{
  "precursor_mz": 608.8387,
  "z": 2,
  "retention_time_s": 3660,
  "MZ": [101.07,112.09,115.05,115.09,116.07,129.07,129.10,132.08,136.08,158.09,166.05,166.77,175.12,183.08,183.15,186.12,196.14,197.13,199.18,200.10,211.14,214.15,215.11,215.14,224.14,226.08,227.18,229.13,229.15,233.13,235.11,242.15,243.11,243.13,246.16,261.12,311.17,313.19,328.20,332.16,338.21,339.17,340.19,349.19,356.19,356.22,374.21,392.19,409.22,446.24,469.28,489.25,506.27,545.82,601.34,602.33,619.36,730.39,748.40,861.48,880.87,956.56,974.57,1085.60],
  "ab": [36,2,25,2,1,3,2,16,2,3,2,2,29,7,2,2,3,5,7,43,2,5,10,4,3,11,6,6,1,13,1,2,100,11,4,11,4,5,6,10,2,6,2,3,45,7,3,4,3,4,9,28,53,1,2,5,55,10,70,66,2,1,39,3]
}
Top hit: (+43.01)-AQLLELPYAR (confident)
Mods: carbamylation on the N-terminus
Calculated mass: 1215.6612 Da
Error: +1.4 ppm
Share of listed intensity explained: 87%
Cleavages seen: 9 of 9
Protein match: Serpin B9 (SERPINB9, P50453)
Residues: 214-223
Species: Homo sapiens
Order not shown by the fragments: none
Identified fragments: y1 (175.12), y2 (246.16), y3 (409.22), y4 (506.27), y5 (619.36), y6 (748.40), y7 (861.48), y8 (974.57), b1 (115.05), b2 (243.11), b3 (356.19), b4 (469.28), y1-NH3 (158.09), y2-NH3 (229.13), y3-NH3 (392.19), y4-NH3 (489.25), y5-NH3 (602.33), y6-H2O (730.39), y8-H2O (956.56), y9-NH3 (1085.60), b2-NH3 (226.08), b3-NH3 (339.17), a2 (215.11), a3 (328.20), internal LP-CO (183.15), internal LL-CO (199.18), internal LP (211.14), internal QL-CO (214.15), internal LE-CO (215.14), internal LL (227.18), internal PY-CO (233.13), internal YA (235.11), internal QL (242.15), internal LE (243.13), internal PY (261.12), internal PYA (332.16), internal LLE-H2O (338.21), internal ELP (340.19), internal LLE (356.22), internal LPY (374.21), imm(Q) (101.07), imm(R-NH3) (112.09), imm(Y) (136.08)

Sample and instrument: Sample source (organism): Homo sapiens. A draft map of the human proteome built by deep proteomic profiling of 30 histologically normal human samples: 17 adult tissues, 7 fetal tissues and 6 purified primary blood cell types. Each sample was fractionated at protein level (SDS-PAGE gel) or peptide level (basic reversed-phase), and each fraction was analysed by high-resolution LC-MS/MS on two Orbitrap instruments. The peptides come from proteins digested with trypsin. Dissociation method: HCD.